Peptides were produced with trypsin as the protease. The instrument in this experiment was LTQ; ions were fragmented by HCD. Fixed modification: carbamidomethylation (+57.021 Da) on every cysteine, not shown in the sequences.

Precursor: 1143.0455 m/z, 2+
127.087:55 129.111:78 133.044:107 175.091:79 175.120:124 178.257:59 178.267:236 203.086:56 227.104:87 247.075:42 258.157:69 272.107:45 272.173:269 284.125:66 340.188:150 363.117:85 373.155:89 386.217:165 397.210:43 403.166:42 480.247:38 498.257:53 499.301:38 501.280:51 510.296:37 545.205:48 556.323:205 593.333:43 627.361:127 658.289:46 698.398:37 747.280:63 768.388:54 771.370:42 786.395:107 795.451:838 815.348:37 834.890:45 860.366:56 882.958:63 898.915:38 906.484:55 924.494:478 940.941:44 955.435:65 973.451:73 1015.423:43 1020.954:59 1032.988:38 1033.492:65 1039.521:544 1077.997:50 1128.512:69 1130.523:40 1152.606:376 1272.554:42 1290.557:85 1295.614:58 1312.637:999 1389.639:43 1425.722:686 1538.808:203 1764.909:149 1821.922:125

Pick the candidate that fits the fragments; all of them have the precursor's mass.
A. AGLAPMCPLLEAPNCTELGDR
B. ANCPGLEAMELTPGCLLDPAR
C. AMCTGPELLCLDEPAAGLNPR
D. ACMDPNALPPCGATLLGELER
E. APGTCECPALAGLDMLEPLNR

C. Matched b and y fragment ions: 1 for A, 1 for B, 22 for C, 2 for D and 2 for E.

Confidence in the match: near certain, 99%
Peak annotations: [(1312.637, "y12"), (795.451, "y8"), (1425.722, "y13"), (1039.521, "y10"), (924.494, "y9"), (1152.606, "y11"), (272.173, "y2"), (556.323, "y5"), (1538.808, "y14"), (386.217, "y3"), (340.188, "internal PEL"), (1764.909, "y16"), (627.361, "y6"), (1821.922, "y17"), (175.120, "y1"), (133.044, "imm(C(cam))"), (227.104, "internal PE"), (363.117, "b3"), (175.091, "a2"), (973.451, "b9"), (284.125, "internal GPE"), (955.435, "b9-H2O"), (1033.492, "y19-NH3^2"), (747.280, "b7"), (882.958, "y16^2"), (1295.614, "y12-NH3"), (860.366, "b8"), (203.086, "b2"), (906.484, "y9-H2O"), (397.210, "internal GPEL"), (499.301, "y4"), (698.398, "y7")]